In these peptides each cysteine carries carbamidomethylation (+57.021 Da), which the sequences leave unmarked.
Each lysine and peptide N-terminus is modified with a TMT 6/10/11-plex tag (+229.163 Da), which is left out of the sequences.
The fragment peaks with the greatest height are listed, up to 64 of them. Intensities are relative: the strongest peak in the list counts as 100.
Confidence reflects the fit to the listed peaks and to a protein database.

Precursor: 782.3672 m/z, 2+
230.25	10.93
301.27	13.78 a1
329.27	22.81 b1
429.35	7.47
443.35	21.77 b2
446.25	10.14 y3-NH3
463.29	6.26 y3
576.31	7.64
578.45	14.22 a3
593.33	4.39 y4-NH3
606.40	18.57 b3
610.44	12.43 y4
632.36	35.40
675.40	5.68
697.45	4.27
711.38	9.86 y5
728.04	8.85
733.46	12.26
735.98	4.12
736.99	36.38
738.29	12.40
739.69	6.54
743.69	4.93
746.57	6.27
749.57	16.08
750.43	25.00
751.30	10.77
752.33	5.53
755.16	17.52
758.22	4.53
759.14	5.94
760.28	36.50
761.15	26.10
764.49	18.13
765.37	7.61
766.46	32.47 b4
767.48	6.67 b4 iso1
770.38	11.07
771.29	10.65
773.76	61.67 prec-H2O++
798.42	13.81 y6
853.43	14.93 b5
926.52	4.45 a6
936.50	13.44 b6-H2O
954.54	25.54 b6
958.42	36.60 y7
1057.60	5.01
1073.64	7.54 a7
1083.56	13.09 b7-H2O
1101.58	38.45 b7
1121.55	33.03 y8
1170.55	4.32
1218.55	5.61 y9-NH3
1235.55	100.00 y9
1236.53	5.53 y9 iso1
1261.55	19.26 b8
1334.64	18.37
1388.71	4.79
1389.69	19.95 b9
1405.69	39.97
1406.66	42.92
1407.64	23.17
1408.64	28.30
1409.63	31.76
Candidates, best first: {"VNYCSTFCQR": 0.99}
Chemical formula: C63[13C]4H103N18[15N]O20S2
Calculated monoisotopic mass: 1562.7173 Da
Bond coverage: 9 of 9
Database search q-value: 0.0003
Species: Homo sapiens
Measured neutral mass: 1562.720 Da
Order not shown by the fragments: none

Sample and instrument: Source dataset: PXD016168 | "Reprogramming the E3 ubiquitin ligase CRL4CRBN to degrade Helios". The sample is from Homo sapiens. Enzymatic digestion was performed using trypsin. Setup: Orbitrap Fusion Lumos, CID. Fragment tolerance: 0.5 m/z.